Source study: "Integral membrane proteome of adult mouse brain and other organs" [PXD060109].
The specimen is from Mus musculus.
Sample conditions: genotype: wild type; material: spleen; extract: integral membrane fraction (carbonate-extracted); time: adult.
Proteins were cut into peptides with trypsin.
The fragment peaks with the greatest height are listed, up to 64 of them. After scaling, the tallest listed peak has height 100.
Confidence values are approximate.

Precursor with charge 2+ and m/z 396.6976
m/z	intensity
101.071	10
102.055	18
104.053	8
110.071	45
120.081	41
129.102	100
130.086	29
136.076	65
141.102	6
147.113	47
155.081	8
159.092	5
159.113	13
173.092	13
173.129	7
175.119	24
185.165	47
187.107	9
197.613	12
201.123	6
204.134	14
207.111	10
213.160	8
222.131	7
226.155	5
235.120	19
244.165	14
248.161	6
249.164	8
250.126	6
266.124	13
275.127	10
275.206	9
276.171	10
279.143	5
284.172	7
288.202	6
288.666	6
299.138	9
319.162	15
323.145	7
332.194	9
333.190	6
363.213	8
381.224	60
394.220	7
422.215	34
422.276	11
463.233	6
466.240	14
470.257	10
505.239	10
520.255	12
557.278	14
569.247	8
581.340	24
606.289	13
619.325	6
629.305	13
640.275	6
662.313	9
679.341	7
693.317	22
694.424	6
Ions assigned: 147.113 is y1, 204.134 is y2, 319.162 is y3, 505.239 is y4, 606.289 is y5, 693.317 is y6, 187.107 is b2, 129.102 is y1-H2O, 130.086 is y1-NH3, 159.113 is a2, 159.092 is Imm-W
Likeliest peptide: VSTWDGK, confident, 99%
Molecular formula: C35H53N9O12; Mass error: -0.9 ppm; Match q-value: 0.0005; Protein: GTPase IMAP family member 4 (Gimap4, Q99JY3); Location: 73-79; Organism: Mus musculus